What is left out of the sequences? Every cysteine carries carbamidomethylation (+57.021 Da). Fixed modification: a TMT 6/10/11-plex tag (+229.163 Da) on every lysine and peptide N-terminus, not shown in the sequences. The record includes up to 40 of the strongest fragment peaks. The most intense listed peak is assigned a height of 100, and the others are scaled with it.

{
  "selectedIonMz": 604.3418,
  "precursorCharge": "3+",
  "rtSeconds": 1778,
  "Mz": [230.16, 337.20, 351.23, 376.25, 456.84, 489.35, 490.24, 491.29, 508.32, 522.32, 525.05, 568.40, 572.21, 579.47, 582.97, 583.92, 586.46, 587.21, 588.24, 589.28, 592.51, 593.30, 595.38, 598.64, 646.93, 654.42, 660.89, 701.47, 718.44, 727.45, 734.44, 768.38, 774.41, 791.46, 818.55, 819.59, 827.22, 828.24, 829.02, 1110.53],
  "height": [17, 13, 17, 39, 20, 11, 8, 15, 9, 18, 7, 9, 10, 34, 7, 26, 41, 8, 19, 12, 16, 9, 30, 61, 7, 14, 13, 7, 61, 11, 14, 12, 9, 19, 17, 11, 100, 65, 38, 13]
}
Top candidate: NKPNMNYDK (almost certain)
Error: +1.1 ppm
Bond coverage: 7 of 8
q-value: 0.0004
Protein: ETS domain-containing protein Elk-4 (ELK4, P28324)
Residues: 50-58
Measured neutral mass: 1810.004 Da
What each peak is:
- 351.23: b2 2+
- 376.25: y1
- 456.84: b4 2+
- 491.29: y2
- 522.32: b5 2+
- 579.47: b6 2+
- 598.64: prec-H2O 3+
- 654.42: y3
- 660.89: b7 2+
- 701.47: b2
- 718.44: b8 2+
- 734.44: y8 2+
- 768.38: y4
- 1110.53: y7

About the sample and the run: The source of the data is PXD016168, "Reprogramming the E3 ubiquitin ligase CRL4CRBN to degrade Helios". Sample species: Homo sapiens. Experimental condition: run type: fraction series; strain: Jurkat; material: cells; health: T-cell acute lymphoblastic leukemia cell line; time: 4 hours; tmt channels: vehicle (DMSO) x3, ALV1 1 µM, ALV2 1 µM; fraction: 2. Proteolytic enzyme: trypsin. Which instrument and fragmentation? Orbitrap Fusion Lumos and CID. Fragments were measured at unit resolution, so match them within 0.5 m/z.